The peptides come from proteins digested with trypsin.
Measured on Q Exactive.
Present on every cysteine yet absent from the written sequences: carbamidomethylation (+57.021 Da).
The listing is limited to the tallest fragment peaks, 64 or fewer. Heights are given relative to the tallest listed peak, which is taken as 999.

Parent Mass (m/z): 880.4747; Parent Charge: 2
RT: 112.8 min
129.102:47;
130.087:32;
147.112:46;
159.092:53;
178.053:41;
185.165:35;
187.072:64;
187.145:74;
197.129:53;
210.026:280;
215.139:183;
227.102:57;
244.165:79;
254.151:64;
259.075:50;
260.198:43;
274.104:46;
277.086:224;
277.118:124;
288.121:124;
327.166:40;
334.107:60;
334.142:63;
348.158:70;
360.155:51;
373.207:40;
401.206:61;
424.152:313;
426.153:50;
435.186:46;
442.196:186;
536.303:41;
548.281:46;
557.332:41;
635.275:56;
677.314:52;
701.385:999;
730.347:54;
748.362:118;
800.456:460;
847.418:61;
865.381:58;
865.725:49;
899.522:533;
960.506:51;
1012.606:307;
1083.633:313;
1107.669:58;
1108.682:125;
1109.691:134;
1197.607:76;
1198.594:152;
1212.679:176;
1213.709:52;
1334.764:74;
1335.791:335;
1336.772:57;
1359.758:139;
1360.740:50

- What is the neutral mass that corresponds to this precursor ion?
  The neutral mass is 1758.935 Da, from (m/z − 1.00728) × 2.

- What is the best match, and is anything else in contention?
  LTGEFEALVVPAASDIK
Confidence: near certain

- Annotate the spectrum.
  y_1-H2O: 129.10
y_1-NH3: 130.09
y_1: 147.11
int. GE: 187.07
a_2: 187.15
b_2-H2O: 197.13
b_2: 215.14
a_3: 244.17
b_3-H2O: 254.15
y_2: 260.20
int. ASD: 274.10
int. EF: 277.12
int. TGE: 288.12
int. PAAS: 327.17
int. GEF: 334.14
int. FEA: 348.16
a_4: 373.21
b_4: 401.21
int. TGEF: 435.19
int. PAASD: 442.20
b_5: 548.28
b_6: 677.31
y_7: 701.39
b_7-H2O: 730.35
b_7: 748.36
y_8: 800.46
y_9: 899.52
b_9: 960.51
y_10: 1012.61
y_11: 1083.63
y_12: 1212.68
y_13: 1359.76

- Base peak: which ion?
  m/z 701.385 corresponds to y_7, i.e. the last 7 residues (PAASDIK), charge 1+.

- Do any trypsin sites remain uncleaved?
  None present.

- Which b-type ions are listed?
  b2, b4, b5, b6, b7 and b9.